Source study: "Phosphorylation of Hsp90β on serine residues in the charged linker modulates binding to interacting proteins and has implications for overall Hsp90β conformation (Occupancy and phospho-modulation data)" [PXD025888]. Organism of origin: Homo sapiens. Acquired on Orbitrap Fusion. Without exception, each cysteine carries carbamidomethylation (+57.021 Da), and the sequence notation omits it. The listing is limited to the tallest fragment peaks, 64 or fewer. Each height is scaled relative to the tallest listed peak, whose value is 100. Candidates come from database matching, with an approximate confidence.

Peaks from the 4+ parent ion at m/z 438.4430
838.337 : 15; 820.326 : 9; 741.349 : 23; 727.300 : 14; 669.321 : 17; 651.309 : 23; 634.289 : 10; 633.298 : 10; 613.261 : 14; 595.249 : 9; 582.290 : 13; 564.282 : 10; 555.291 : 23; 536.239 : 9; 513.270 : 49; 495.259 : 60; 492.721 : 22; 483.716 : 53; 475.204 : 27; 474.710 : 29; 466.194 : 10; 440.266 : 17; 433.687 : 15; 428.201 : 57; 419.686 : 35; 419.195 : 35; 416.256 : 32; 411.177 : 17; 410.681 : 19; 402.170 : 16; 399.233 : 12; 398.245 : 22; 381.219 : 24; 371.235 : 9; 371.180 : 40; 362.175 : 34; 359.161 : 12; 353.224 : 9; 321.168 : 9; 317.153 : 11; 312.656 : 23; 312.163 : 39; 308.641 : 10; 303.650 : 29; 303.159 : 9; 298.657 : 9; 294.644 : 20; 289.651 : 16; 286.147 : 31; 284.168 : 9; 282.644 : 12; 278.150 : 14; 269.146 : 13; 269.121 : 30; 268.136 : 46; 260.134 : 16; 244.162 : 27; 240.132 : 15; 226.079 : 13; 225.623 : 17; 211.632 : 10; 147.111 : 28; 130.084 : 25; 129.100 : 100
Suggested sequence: ERLNS[Phospho]SENGEDRHK
Confidence in the match: favoured, 75%
Not ruled out: ERLNSS[Phospho]ENGEDRHK (outside chance, 20%)
Positional isomers that this scan does not fully resolve.
From protein: Arginine/serine-rich coiled-coil protein 2 (RSRC2, Q7L4I2); Protein positions: 100-113
Annotated peaks (first sequence): 129.100 [y1-18]; 130.084 [y1-17]; 147.111 [y1]; 268.136 [b2-18]; 269.121 [b2-17]; 269.146 [y4-18^2]; 278.150 [y4^2]; 284.168 [y2]; 286.147 [b2]; 362.175 [y6-18^2]; 371.180 [y6^2]; 371.235 [a3]; 381.219 [b3-18]; 399.233 [b3]; 419.195 [y7-18^2]; 419.686 [y7-17^2]; 428.201 [y7^2]; 440.266 [y3]; 483.716 [y8-18^2]; 492.721 [y8^2]; 495.259 [b4-18]; 513.270 [b4]; 536.239 [y9^2]; 555.291 [y4]; 582.290 [b5-98]; 669.321 [b6-98]; 741.349 [y6]